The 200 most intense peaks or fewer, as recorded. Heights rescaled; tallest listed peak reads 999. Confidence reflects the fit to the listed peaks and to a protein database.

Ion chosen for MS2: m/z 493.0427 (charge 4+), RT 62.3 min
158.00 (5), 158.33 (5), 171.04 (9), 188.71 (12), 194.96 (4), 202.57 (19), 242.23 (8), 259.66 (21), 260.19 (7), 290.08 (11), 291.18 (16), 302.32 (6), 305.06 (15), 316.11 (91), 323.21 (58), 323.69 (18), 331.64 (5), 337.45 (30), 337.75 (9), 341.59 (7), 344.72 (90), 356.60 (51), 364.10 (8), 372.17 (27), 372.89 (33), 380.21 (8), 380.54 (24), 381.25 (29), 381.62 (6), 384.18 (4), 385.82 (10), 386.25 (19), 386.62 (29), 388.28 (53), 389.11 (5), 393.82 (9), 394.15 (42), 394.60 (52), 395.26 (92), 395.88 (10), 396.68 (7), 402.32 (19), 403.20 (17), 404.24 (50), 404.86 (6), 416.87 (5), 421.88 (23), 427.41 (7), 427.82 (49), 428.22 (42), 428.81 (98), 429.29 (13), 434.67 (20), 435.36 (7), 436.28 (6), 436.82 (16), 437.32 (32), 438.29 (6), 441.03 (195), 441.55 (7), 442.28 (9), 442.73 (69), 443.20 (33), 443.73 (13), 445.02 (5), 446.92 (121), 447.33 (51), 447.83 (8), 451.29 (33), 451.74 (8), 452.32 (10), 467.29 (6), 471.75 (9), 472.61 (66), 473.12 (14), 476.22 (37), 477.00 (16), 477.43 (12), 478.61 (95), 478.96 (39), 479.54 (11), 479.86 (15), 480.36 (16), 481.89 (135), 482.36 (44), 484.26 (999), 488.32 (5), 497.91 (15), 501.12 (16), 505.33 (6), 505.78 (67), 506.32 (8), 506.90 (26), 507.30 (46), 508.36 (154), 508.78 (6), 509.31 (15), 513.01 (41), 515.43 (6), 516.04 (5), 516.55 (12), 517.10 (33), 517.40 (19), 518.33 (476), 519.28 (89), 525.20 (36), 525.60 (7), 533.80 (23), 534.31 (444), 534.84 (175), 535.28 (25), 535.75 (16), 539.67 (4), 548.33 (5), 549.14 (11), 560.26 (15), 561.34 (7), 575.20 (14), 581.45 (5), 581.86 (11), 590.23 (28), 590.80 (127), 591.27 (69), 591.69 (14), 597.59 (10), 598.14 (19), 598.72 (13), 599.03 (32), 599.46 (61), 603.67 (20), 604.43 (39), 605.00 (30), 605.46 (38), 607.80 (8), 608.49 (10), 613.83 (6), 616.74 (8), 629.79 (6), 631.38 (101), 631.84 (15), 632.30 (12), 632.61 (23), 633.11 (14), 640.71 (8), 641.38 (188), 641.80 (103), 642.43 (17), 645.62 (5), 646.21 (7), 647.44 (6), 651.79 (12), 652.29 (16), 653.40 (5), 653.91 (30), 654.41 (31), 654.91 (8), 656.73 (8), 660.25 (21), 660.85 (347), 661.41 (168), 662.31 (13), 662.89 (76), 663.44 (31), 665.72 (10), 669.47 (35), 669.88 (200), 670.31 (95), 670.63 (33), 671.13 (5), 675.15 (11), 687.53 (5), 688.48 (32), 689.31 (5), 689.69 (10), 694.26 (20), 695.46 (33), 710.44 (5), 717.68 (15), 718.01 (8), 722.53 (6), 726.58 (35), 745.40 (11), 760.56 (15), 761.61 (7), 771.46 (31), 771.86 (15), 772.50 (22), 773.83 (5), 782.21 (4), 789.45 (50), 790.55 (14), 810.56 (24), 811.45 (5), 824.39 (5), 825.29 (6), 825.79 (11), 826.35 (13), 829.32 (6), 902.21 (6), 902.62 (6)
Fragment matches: y1 +K(tmtpro) 451.29, y2 +G 508.36, y7(2+) 534.31, y8(2+) +I 590.80, y9(2+) +T 641.38, y10(2+) +G 669.88, b1 +(tmtpro)-V 404.24, b2 +N 518.33, b3 +I 631.38, b4 +G 688.48, b4(2+) 344.72, b5 +T 789.45, b5(2+) 395.26, y10-18(2+) 660.85, b2 13C 519.28, b4 13C 689.31, b5 13C 790.55
Candidates, best first:
1) (tmtpro)-VNIGTIGHIDHGK(tmtpro) (99%)
PTMs: a TMTpro tag on the N-terminus and a TMTpro tag on K13 | Calculated mass: 1968.1402 Da | Mass error: +0.8 ppm | Share of listed intensity explained: 31% | Backbone bonds with an ion: 8 of 12 | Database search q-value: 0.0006 | Source protein: Elongation factor Tu (tuf, A0A291QDM5) | Species: Streptomyces formicae

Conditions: The sample is from Streptomyces formicae. Sample details: material: whole-cell biomass; medium: SFM agar; time: 5 days growth. The protease here was trypsin. MS/MS on Orbitrap Eclipse, fragmentation by CID. Fragment masses are of low resolution, good to about 0.5 m/z.